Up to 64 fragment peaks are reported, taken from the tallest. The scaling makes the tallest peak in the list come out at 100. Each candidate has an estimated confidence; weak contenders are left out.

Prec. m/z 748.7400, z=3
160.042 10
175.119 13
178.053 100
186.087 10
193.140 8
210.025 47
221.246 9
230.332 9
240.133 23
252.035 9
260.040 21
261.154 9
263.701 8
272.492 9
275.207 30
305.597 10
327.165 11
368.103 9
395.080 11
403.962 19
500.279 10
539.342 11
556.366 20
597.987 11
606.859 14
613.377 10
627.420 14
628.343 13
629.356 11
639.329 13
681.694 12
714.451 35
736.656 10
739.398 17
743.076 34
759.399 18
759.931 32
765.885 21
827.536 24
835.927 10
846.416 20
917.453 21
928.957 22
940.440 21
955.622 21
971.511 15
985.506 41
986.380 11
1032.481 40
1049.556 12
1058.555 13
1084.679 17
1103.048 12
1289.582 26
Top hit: TRELQSMADQEKISPAALKK - 99%
Mods: none | Formula: C95H166N28O32S | Matched intensity: 38% | Cleavages seen: 13 of 19 | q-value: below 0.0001 | Protein: Pyrroline-5-carboxylate reductase 2 (PYCR2, Q96C36) | Location: 265-284 | Protein's organism: Homo sapiens | Observed mass: 2243.198 Da
Ion assignments:
275.207,y2 +KK
627.420,y6
714.451,y7 +S
827.536,y8 +I
1084.679,y10 +EK
500.279,b4
628.343,b5 +Q
846.416,b7 +SM
917.453,b8 +A
1032.481,b9 +D
1289.582,b11 +QE
765.885,b13²⁺ +KI
928.957,b17²⁺
985.506,b18²⁺ +L
1049.556,b19²⁺ +K
240.133,int PAA
327.165,int SPAA

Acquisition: Species listed for the study: Homo sapiens and Mus musculus. The protein sample was treated with trypsin for digestion. MS/MS acquired on Q Exactive.